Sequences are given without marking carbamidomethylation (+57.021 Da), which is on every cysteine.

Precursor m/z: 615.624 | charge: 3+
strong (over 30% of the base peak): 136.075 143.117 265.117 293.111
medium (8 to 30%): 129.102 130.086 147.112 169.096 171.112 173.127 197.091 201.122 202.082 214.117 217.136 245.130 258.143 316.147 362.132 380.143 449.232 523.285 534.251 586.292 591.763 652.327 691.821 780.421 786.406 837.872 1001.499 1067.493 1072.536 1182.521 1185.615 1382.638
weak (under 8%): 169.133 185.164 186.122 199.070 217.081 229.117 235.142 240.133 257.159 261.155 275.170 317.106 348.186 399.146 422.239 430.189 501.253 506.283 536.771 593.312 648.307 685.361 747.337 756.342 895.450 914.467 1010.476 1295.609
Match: AVYESLDGDDKETFQK
Conf.: high
Modified residues: none | Elemental formula: C80H121N19O31 | Share of listed intensity explained: 73% | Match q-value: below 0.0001 | Observed mass: 1843.850 Da
Fragment assignments: 147.11 y1 | 275.17 y2 | 422.24 y3 | 523.29 y4 | 652.33 y5 | 780.42 y6 | 895.45 y7 | 1010.48 y8 | 1067.49 y9 | 534.25 y9²⁺ | 1182.52 y10 | 591.76 y10²⁺ | 1295.61 y11 | 648.31 y11²⁺ | 1382.64 y12 | 691.82 y12²⁺ | 756.34 y13²⁺ | 837.87 y14²⁺ | 171.11 b2 | 129.10 y1-H2O | 130.09 y1-NH3 | 257.16 y2-H2O | 258.14 y2-NH3 | 747.34 y13-H2O²⁺ | 143.12 a2 | 173.13 int. SL-CO | 199.07 int. ES-H2O | 201.12 int. SL | 217.08 int. ES | 229.12 int. LD | 265.12 int. YE-CO | 293.11 int. YE | 316.15 int. SLD | 362.13 int. YES-H2O | 380.14 int. YES | 136.08 Imm-Y
Likely co-fragmented peptide: VNSDLMLASQTVHTSNK/3 at m/z 615.64, with 214.12 b2 | 261.16 y2 | 348.19 y3 | 449.23 y4 | 586.29 y5 | 685.36 y6 | 786.41 y7 | 914.47 y8 | 1001.50 y9 | 1072.54 y10 | 1185.62 y11

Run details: The sample was obtained from Phaeodactylum tricornutum. Sample conditions: material: cells. The proteins had been digested by trypsin. Spectra were acquired on Q Exactive Plus.